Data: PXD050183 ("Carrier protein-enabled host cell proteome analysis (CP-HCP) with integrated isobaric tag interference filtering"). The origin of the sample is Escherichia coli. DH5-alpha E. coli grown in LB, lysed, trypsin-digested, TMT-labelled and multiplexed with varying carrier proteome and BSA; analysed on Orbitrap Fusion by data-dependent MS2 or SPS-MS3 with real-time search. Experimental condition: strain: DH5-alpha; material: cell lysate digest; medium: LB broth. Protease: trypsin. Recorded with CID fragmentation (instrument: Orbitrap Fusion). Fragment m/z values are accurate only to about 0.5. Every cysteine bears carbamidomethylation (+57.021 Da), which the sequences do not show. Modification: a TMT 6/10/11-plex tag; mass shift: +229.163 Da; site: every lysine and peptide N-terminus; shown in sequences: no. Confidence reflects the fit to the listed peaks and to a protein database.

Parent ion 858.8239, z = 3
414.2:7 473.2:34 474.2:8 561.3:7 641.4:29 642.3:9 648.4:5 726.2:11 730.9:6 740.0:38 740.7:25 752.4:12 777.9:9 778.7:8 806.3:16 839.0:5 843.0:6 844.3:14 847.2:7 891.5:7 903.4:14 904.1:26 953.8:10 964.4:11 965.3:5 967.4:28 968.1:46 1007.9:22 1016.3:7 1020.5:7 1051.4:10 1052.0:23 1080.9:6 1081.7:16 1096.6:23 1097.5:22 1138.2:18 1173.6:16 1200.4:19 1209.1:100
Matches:
1. ALFSGGEETKPTEQPAPK	0.99
Precursor mass error: +7.3 ppm
Protein: Ribonuclease E (rne, P21513)
Organism: Escherichia coli
Residues the ladder does not order: A1-L2, F3-S4, G5-E7, T9-K10, P11-T12, P17-K18
Marked peaks: b2 (414.2); y2 (473.2); y2 13C (474.2); y4 (641.4); y4 13C (642.3); b4 (648.4); b10-H2O++ (730.9); b10++ (740.0); y5-NH3 (752.4); y10++ (777.9); b12++ (839.0); b7 (891.5); b13++ (903.4); y14++ (964.4); b14++ (967.4); b15++ (1016.3); b8 (1020.5); b16++ (1052.0); y16++ (1080.9); y8 (1096.6)